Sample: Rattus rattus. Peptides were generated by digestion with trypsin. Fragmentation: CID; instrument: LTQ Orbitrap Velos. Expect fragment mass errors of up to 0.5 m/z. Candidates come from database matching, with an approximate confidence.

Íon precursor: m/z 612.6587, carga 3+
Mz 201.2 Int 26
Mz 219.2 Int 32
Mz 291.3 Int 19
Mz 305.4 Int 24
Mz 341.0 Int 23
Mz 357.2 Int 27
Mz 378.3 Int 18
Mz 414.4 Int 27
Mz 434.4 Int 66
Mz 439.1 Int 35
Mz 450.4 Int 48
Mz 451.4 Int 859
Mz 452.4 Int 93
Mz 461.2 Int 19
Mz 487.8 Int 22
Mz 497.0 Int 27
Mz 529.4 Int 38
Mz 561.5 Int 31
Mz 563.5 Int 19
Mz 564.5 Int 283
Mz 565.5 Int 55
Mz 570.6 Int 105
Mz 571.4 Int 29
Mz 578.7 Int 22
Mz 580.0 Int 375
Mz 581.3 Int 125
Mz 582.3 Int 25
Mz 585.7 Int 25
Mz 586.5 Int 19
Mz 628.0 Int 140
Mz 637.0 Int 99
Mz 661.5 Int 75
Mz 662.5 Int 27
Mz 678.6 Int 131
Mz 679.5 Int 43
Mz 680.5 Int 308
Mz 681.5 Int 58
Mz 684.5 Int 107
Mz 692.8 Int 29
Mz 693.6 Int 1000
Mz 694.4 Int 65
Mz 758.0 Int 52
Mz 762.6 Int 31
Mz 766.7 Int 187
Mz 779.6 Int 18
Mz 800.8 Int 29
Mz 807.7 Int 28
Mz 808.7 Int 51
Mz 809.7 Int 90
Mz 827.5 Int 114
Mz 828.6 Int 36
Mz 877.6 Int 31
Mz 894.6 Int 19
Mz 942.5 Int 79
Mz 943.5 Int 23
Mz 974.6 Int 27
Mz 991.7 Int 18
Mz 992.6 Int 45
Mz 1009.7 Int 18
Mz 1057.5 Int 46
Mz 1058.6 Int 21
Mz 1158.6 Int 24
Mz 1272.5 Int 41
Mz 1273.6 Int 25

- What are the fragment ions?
  y1: 451.4
y2: 564.5
y3: 678.6
y4: 779.6
y5: 894.6
y6: 1009.7
b2: 581.3
b3: 680.5
b4: 827.5
b5: 942.5
b6: 1057.5
b6++: 529.4
b7: 1158.6
b7++: 580.0
b8: 1272.5
b8++: 637.0
b9++: 693.6
y3-NH3: 661.5
y4-NH3: 762.6
y6-NH3: 992.6
b8-H2O++: 628.0
b9-H2O++: 684.5
y1 isotope: 452.4
y2 isotope: 565.5
b2 isotope: 582.3
y3 isotope: 679.5
b3 isotope: 681.5
b4 isotope: 828.6
b5 isotope: 943.5
b6 isotope: 1058.6
b8 isotope: 1273.6

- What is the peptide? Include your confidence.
  1. [+304.2054]-EM[+15.9949]VFDDTNLK[+304.2054]: 99%

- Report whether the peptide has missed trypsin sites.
  It has none.